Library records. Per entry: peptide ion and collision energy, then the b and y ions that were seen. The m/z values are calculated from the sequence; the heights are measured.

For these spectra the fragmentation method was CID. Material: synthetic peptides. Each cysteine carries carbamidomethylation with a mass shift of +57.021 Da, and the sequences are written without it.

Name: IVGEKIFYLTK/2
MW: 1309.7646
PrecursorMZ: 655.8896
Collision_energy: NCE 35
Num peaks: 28
213.160 9 b2
248.160 13 y2
264.163 1 b5^2
270.181 4 b3
320.705 1 b6^2
336.192 1 y5^2
361.245 8 y3
392.734 1 y6^2
394.239 1 b7^2
399.224 9 b4
475.771 1 b8^2
521.303 2 y8^2
524.308 19 y4
527.319 8 b5
532.313 3 b9^2
582.837 2 b10^2
599.348 55 y10^2
640.403 15 b6
671.376 36 y5
784.460 52 y6
787.471 12 b7
912.555 36 y7
950.535 16 b8
1041.598 6 y8
1063.619 26 b9
1098.619 100 y9
1164.666 15 b10
1197.688 4 y10

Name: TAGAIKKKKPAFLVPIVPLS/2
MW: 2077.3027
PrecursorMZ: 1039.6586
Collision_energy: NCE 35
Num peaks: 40
301.151 1 b4
316.187 3 y3
414.235 2 b5
415.255 2 y4
512.337 1 b10^2
528.339 2 y5
542.330 1 b6
621.390 1 b12^2
625.392 9 y6
670.425 4 b7
677.932 1 b13^2
724.460 1 y7
727.466 12 b14^2
775.993 3 b15^2
798.520 5 b8
832.535 14 b16^2
833.045 14 y15^2
837.544 5 y8
882.069 100 b17^2
889.587 1 y16^2
926.615 8 b9
930.595 5 b18^2
953.616 2 y18^2
984.613 1 y9
987.137 22 b19^2
1023.667 1 b10
1055.650 1 y10
1094.704 2 b11
1152.703 3 y11
1241.773 2 b12
1280.798 3 y12
1354.857 3 b13
1408.893 3 y13
1453.925 33 b14
1536.988 2 y14
1550.978 1 b15
1664.062 2 b16
1665.083 2 y15
1763.131 5 b17
1778.167 1 y16

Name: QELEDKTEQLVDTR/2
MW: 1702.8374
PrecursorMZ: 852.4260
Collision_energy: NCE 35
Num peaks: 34
258.108 1 b2
276.167 34 y2
371.193 2 b3
391.194 6 y3
422.706 1 b7^2
487.227 1 b8^2
490.262 4 y4
500.235 1 b4
545.299 7 y9^2
551.257 1 b9^2
602.812 14 y10^2
603.346 14 y5
607.799 1 b10^2
615.262 3 b5
657.333 1 b11^2
667.333 1 y11^2
723.875 19 y12^2
731.405 8 y6
743.357 1 b6
765.370 1 b13^2
788.397 3 y13^2
844.405 100 b7
860.447 6 y7
961.495 22 y8
973.447 2 b8
1089.590 18 y9
1101.506 1 b9
1204.617 10 y10
1214.590 2 b10
1313.658 3 b11
1333.659 4 y11
1428.685 17 b12
1446.743 3 y12
1529.733 1 b13

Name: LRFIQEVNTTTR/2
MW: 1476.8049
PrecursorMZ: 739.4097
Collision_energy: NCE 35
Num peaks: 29
270.192 18 b2
276.167 7 y2
346.190 1 y6^2
377.214 8 y3
394.227 1 b6^2
417.261 9 b3
443.761 4 b7^2
474.741 2 y8^2
478.262 13 y4
530.345 13 b4
531.283 8 y9^2
551.306 4 b9^2
592.305 32 y5
601.830 3 b10^2
604.817 2 y10^2
652.354 3 b11^2
658.404 28 b5
682.868 19 y11^2
691.373 100 y6
787.446 74 b6
820.416 44 y7
886.515 38 b7
948.474 69 y8
1000.557 30 b8
1061.559 38 y9
1101.605 15 b9
1202.653 14 b10
1208.627 87 y10
1303.700 20 b11

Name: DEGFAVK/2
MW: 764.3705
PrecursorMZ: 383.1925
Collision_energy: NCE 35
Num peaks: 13
147.113 6 y1
245.077 44 b2
246.181 7 y2
261.158 1 y5^2
302.098 3 b3
317.218 9 y3
325.679 1 y6^2
449.167 2 b4
464.287 4 y4
520.204 2 b5
521.308 100 y5
619.272 5 b6
650.351 1 y6

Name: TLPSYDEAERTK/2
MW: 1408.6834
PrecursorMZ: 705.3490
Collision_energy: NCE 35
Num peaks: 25
215.139 1 b2
248.160 1 y2
312.192 1 b3
367.196 1 y6^2
399.224 1 b4
404.262 2 y3
506.241 1 y8^2
533.304 1 y4
549.757 1 y9^2
562.287 1 b5
598.283 100 y10^2
604.341 2 y5
632.296 1 b11^2
654.825 2 y11^2
677.314 44 b6
733.384 5 y6
806.357 1 b7
848.411 2 y7
877.394 1 b8
1006.436 1 b9
1011.474 2 y8
1098.506 1 y9
1162.537 1 b10
1195.559 8 y10
1263.585 1 b11

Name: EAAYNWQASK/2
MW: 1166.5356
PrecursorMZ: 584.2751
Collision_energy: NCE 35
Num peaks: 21
201.087 4 b2
234.145 20 y2
272.124 6 b3
305.182 34 y3
310.164 1 y5^2
367.185 1 y6^2
433.241 36 y4
435.187 4 b4
448.717 30 y7^2
484.235 30 y8^2
519.754 4 y9^2
549.230 5 b5
619.320 70 y5
733.363 100 y6
735.310 5 b6
863.368 4 b7
896.426 30 y7
934.405 3 b8
967.463 22 y8
1021.437 3 b9
1038.500 1 y9

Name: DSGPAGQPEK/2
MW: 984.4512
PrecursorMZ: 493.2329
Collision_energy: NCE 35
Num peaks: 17
203.066 6 b2
260.088 4 b3
276.155 11 y2
357.140 3 b4
363.693 61 y7^2
373.208 58 y3
392.203 62 y8^2
435.719 22 y9^2
485.199 100 b6
501.267 7 y4
558.288 36 y5
613.258 31 b7
629.325 11 y6
710.310 4 b8
726.378 42 y7
783.400 18 y8
839.353 3 b9

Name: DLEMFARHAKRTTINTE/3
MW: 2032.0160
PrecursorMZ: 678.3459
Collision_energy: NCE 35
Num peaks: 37
229.118 8 b2
249.108 7 y2
358.161 8 b3
363.151 1 y3
432.208 5 b7^2
476.235 1 y4
489.201 3 b4
500.737 9 b8^2
517.285 4 y9^2
536.256 8 b9^2
577.283 4 y5
585.815 10 y10^2
600.303 5 b10^2
636.270 5 b5
663.865 11 y11^2
678.330 1 y6
678.354 1 b11^2
699.384 16 y12^2
707.307 3 b6
728.878 1 b12^2
772.918 18 y13^2
779.401 11 b13^2
834.432 5 y7
835.943 28 b14^2
838.438 49 y14^2
863.408 7 b7
892.965 100 b15^2
902.960 72 y15^2
943.489 24 b16^2
959.502 1 y16^2
962.527 6 y8
1000.467 4 b8
1033.564 3 y9
1071.504 2 b9
1170.623 1 y10
1199.599 1 b10
1456.748 1 b12

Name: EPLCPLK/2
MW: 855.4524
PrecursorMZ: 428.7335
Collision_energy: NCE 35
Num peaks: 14
147.113 9 y1
227.103 1 b2
259.144 1 y4^2
260.197 2 y2
315.686 11 y5^2
340.187 1 b3
357.250 100 y3
364.212 1 y6^2
500.217 1 b4
517.280 36 y4
597.270 1 b5
630.364 5 y5
710.354 1 b6
727.417 1 y6

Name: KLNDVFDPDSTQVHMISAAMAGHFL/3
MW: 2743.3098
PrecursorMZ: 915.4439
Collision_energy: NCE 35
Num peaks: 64
279.170 1 y2
338.168 1 y6^2
356.229 1 b3
359.200 1 b6^2
409.205 1 y8^2
416.229 5 y3
465.240 1 b8^2
471.256 8 b4
473.251 6 y4
509.263 1 y10^2
522.753 1 b9^2
544.288 9 y5
566.269 1 b10^2
570.325 8 b5
643.313 9 y12^2
675.328 7 y6
680.823 2 b12^2
692.847 1 y13^2
717.393 8 b6
730.357 7 b13^2
746.365 10 y7
756.876 2 y14^2
798.886 33 b14^2
807.400 7 y15^2
817.403 18 y8
832.420 61 b7
850.916 39 y16^2
864.406 31 b15^2
904.435 20 y9
908.429 1 y17^2
920.949 7 b16^2
929.473 1 b8
956.956 100 y18^2
964.465 9 b17^2
999.983 9 b18^2
1014.469 15 y19^2
1017.519 26 y10
1035.502 24 b19^2
1044.500 18 b9
1088.004 35 y20^2
1101.022 20 b20^2
1131.532 3 b10
1136.541 23 b21^2
1137.538 28 y21^2
1148.559 18 y11
1165.051 48 b22^2
1195.051 5 y22^2
1232.579 3 b11
1233.581 10 b23^2
1252.073 14 y23^2
1285.618 17 y12
1307.115 2 b24^2
1308.615 13 y24^2
1360.638 4 b12
1384.686 3 y13
1459.706 11 b13
1512.745 1 y14
1596.765 1 b14
1613.793 1 y15
1700.825 1 y16
1727.806 1 b15
1815.852 1 y17
1840.890 1 b16
1912.904 1 y18

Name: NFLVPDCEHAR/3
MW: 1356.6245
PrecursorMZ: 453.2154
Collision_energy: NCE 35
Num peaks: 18
175.119 2 y1
246.156 1 y2
262.119 16 b2
336.648 1 y5^2
375.203 11 b3
383.215 1 y3
442.688 32 y7^2
474.271 4 b4
492.222 26 y8^2
512.258 1 y4
548.764 100 y9^2
571.324 1 b5
592.264 1 b10^2
622.298 2 y10^2
672.288 1 y5
686.351 1 b6
884.368 2 y7
975.424 1 b8

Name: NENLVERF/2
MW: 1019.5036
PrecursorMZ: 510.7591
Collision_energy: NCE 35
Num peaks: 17
166.086 15 y1
244.093 46 b2
322.187 28 y2
332.195 1 y5^2
358.136 19 b3
389.216 3 y6^2
428.220 70 b7^2
451.230 68 y3
453.738 16 y7^2
471.220 54 b4
550.298 95 y4
570.288 25 b5
663.382 33 y5
699.331 10 b6
777.425 100 y6
855.432 18 b7
906.468 1 y7